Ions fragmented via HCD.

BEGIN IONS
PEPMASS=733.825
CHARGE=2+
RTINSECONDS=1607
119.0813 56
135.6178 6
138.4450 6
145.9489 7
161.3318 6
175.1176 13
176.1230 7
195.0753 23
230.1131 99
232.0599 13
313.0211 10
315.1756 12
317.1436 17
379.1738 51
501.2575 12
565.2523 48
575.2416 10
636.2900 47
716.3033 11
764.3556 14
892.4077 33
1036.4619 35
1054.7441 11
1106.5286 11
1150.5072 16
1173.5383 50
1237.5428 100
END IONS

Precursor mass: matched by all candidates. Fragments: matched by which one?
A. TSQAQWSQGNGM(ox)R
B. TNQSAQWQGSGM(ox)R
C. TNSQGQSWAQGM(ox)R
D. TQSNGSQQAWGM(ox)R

Choose D, TQSNGSQQAWGM(ox)R. Ion matches (b and y): 4 for A, 3 for B, 4 for C and 12 for D.

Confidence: firm
Interpreted peaks: 175.12 y1 | 230.11 b2 | 315.18 y3-64 | 317.14 b3 | 379.17 y3 | 501.26 y4-64 | 565.25 y4 | 575.24 b6 | 636.29 y5 | 764.36 y6 | 892.41 y7 | 1036.46 y9 | 1150.51 y10 | 1173.54 y11-64 | 1237.54 y11